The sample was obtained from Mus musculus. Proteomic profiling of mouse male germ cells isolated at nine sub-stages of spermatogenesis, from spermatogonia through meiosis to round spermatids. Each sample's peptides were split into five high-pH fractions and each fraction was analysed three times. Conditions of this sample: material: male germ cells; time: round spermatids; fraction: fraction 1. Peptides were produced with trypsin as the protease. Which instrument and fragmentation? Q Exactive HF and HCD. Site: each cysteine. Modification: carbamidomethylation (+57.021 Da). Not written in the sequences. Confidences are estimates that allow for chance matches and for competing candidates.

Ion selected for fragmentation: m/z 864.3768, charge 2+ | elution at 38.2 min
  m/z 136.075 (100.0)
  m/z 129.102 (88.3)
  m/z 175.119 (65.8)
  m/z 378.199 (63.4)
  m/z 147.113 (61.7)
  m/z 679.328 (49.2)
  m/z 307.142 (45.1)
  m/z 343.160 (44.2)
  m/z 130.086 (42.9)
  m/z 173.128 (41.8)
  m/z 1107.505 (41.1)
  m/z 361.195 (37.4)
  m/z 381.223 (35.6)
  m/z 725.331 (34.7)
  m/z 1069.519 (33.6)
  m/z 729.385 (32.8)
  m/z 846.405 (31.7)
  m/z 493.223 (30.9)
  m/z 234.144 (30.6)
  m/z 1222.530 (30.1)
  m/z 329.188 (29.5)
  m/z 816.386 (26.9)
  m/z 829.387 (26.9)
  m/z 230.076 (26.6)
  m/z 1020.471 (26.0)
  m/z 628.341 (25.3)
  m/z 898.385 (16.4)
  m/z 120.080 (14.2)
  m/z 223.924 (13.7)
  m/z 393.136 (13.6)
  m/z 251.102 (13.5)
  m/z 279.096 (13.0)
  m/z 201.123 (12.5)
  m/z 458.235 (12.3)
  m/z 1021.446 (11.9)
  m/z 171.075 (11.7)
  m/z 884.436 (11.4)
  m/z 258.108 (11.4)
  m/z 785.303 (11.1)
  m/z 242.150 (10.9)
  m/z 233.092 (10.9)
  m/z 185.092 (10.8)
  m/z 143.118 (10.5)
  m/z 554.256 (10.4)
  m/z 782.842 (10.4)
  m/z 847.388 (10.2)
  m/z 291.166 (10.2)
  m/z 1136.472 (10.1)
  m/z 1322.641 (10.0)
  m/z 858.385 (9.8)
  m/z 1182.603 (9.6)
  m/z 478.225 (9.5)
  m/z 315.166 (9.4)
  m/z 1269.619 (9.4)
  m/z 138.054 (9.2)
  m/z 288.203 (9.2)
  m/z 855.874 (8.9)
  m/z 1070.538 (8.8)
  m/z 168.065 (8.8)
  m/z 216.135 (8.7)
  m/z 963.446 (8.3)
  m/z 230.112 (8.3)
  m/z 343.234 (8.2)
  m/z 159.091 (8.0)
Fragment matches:
y1 +K 147.11
y2 +S 234.14
y3 +G 291.17
y4 +S 378.20
y5 +D 493.22
y7 +SV 679.33
y8 +H 816.39
y9 +F 963.45
y10 +G 1020.47
y11 +S 1107.51
y11(2+) 554.26
y12 +D 1222.53
y15(2+) +GGL 725.33
y16(2+) +D 782.84
b2 +YD 279.10
b4 +GG 393.14
b11 1136.47
y1-18 129.10
y1-17 130.09
y2-18 216.14
a2 251.10
precursor-17(2+) 855.87
DGG internal 230.08
DGGL internal 343.16
imm. F 120.08
imm. Y 136.08
Peptide matches:
- YDGGLDSGFHSVDSGSK: 99%
Modified residues: none | Chemical formula: C73H106N20O29 | Precursor error: -2.6 ppm | Matched intensity: 54% | Backbone bonds with an ion: 15 of 16 | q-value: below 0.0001